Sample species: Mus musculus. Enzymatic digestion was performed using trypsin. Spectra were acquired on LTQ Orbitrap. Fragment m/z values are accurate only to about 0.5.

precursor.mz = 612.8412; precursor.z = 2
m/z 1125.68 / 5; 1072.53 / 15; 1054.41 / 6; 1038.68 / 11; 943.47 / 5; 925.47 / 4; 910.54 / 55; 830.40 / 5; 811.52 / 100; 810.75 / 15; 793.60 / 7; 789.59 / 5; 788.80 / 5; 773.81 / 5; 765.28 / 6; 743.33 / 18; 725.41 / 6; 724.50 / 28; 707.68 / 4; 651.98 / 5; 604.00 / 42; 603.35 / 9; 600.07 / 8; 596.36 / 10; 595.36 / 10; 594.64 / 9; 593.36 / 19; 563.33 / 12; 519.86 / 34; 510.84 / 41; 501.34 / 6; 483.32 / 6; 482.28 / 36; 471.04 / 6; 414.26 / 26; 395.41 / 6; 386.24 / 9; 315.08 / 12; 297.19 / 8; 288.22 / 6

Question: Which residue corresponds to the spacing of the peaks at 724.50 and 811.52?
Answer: With a residue mass of 87.03, serine (S) matches the gap of 87.02.

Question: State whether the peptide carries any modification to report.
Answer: Yes, a heavy SILAC label on K11.

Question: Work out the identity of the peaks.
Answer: 395.41 = y3 +LEK[Label:13C(6)]; 482.28 = y4 +S; 724.50 = y6 +LE; 811.52 = y7 +S; 910.54 = y8 +V; 1038.68 = y9 +Q; 519.86 = y9(2+); 1125.68 = y10 +S; 563.33 = y10(2+); 315.08 = b3 +VSQ; 414.26 = b4 +V; 501.34 = b5 +S; 743.33 = b7 +LE; 830.40 = b8 +S; 943.47 = b9 +L; 1072.53 = b10 +E; 593.36 = y5-18; 793.60 = y7-18; 510.84 = y9-18(2+); 297.19 = b3-18; 596.36 = b6-18; 925.47 = b9-18; 1054.41 = b10-18; 386.24 = a4; 604.00 = p-18(2+)

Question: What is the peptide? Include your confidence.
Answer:
1. VSQVSLESLEK[Label:13C(6)]	0.99

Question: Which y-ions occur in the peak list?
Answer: y3, y4, y6, y7, y8, y9 and y10.

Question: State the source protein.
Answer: Nestin (Nes, Q6P5H2), residues 879 to 889.

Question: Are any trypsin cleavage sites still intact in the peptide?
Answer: It has none.